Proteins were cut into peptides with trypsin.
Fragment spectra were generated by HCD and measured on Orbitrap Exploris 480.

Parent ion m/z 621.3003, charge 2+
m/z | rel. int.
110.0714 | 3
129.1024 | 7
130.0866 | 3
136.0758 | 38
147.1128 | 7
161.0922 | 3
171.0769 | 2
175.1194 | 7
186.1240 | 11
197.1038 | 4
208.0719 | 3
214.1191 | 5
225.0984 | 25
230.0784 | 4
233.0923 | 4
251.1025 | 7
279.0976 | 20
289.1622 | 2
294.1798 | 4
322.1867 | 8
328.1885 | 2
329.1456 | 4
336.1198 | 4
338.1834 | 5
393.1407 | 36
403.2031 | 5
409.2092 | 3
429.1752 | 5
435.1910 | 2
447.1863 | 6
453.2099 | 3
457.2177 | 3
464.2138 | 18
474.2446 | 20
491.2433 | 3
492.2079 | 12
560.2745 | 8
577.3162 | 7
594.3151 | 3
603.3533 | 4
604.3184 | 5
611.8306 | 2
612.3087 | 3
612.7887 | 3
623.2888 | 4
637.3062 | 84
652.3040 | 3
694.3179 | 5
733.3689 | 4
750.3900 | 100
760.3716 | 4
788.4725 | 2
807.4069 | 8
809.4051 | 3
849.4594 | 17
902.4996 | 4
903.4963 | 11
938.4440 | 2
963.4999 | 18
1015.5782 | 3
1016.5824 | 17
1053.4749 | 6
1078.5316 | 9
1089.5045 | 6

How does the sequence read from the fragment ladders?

Converting the precursor at m/z 621.3003 (2+) to neutral mass gives 1240.586 Da.

With water plus a proton (19.018) as the starting point, the y ladder from the C-terminus reads:
y1 175.1194: +156.1016 = R
y2 289.1622: +114.0428 = N
y3 403.2031: +114.0409 = N
y4 474.2446: +71.0415 = A
y5 637.3062: +163.0616 = Y
y6 750.3900: +113.0838 = L/I
y7 849.4594: +99.0694 = V
y8 963.4999: +114.0405 = N
y9 1078.5316: +115.0317 = D
Gap from the last y ion to MH+: 163.06 = Y

The b ions, taken from the N-terminus, build up from a proton (1.007):
b2 279.0976: +278.0903 = a gap consistent with D + Y, or F + M, or M + M(+15.99)
b3 393.1407: +114.0431 = N
b4 492.2079: +99.0672 = V

matched_peptide = YDNVIYANNR; calculated_mass = 1240.584 Da. The steps do not tell L from I, so the letters chosen there are not shown by the ladders.

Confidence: very strong
Ions assigned:
175.1194 y1 +R
289.1622 y2 +N
403.2031 y3 +N
474.2446 y4 +A
637.3062 y5 +Y
750.3900 y6 +I
849.4594 y7 +V
963.4999 y8 +N
1078.5316 y9 +D
279.0976 b2 +YD
393.1407 b3 +N
492.2079 b4 +V
457.2177 y4-NH3
733.3689 y6-NH3
251.1025 a2
464.2138 a4
612.7887 parent-NH3++
186.1240 internal NV-CO
214.1191 internal NV
230.0784 internal DN
329.1456 internal DNV
136.0758 Imm-Y
Likely also present: SHLDAQLNTLK [z=2] - y1 147.1128, b2 225.0984, b3 338.1834, b4 453.2099, b6 652.3040, y8 902.4996, y9 1015.5782